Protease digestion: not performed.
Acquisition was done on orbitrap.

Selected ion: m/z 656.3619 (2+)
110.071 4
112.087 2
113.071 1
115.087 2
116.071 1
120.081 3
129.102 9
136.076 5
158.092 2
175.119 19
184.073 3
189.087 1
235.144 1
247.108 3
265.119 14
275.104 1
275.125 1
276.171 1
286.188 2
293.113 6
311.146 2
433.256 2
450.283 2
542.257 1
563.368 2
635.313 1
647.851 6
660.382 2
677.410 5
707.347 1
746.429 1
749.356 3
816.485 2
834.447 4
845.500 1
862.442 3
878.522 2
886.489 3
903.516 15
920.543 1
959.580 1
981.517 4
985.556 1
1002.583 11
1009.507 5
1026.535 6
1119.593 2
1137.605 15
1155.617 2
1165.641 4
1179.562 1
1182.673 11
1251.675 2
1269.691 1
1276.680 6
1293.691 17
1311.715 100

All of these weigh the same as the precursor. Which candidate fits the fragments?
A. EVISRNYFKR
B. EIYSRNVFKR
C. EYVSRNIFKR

C

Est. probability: 0.99
Assigned peaks: 1311.72 precursor, 175.12 y1, 903.52 y7-NH3, 1137.61 b9, 265.12 a2, 1002.58 y8-NH3, 1182.67 y9, 293.11 b2, 647.85 precursor-NH3^2+, 136.08 imm Y, 1009.51 b8, 677.41 y5, 1165.64 y9-NH3, 834.45 a7, 981.52 a8, 862.44 b7, 749.36 b6, 120.08 imm F, 450.28 y3, 433.26 y3-NH3, 1119.59 b9-H2O, 286.19 y2-NH3, 660.38 y5-NH3, 112.09 imm R-NH3, 158.09 y1-NH3, 563.37 y4, 816.49 y6-NH3, 275.10 b2-H2O, 920.54 y7, 635.31 b5, 276.17 internal FK